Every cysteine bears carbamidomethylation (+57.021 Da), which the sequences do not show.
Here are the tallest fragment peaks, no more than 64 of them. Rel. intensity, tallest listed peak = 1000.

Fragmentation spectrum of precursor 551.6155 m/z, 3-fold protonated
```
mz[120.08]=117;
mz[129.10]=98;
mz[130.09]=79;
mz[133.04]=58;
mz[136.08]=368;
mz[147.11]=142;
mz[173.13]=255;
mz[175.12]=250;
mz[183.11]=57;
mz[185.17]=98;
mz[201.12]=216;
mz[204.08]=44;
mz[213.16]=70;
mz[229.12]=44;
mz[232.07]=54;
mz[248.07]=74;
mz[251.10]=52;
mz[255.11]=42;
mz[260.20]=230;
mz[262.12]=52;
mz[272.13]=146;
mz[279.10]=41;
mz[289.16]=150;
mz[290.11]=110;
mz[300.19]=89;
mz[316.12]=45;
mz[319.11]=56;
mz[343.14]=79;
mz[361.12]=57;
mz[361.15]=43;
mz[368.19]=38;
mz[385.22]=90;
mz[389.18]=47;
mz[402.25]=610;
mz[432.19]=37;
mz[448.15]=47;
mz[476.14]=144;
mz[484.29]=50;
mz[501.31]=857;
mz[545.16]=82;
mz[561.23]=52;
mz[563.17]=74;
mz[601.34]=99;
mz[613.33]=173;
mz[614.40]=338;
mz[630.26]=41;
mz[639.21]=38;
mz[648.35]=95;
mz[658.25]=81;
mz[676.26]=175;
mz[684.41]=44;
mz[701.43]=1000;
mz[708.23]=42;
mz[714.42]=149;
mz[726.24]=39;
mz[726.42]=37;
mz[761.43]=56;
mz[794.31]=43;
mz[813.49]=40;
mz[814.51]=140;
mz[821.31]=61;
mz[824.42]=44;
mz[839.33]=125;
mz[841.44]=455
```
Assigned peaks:
  175.12 y1 +R
  289.16 y2 +N
  402.25 y3 +L
  501.31 y4 +V
  614.40 y5 +L
  701.43 y6 +S
  814.51 y7 +L
  201.12 b2 +LS
  361.15 b3 +C
  432.19 b4 +A
  561.23 b5 +E
  676.26 b6 +D
  839.33 b7 +Y
  272.13 y2-NH3
  385.22 y3-NH3
  484.29 y4-NH3
  684.41 y6-NH3
  183.11 b2-H2O
  343.14 b3-H2O
  658.25 b6-H2O
  821.31 b7-H2O
  173.13 a2
  185.17 int(LV-CO)
  204.08 int(CA-CO)
  213.16 int(LV)
  232.07 int(CA)
  248.07 int(SC)
  251.10 int(DY-CO)
  279.10 int(DY)
  300.19 int(SLV)
  316.12 int(AED)
  319.11 int(SCA)
  361.12 int(CAE)
  448.15 int(SCAE)
  476.14 int(CAED)
  133.04 Imm-C(cam)
  136.08 Imm-Y
Shortlist: {"LSCAEDYLSLVLNR": 0.99}
Modified residues: only the fixed ones
Error: +0.4 ppm
Matched intensity: 71%
Bond coverage: 12 of 13
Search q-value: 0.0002
Precursor neutral mass: 1651.825 Da
Stretches of unproven order: L1-S2

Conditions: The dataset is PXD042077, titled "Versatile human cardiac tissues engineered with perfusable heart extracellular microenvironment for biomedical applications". Biological source: Sus scrofa domesticus. Proteolysis was carried out with trypsin. How were the spectra acquired? On Q Exactive HF, using HCD.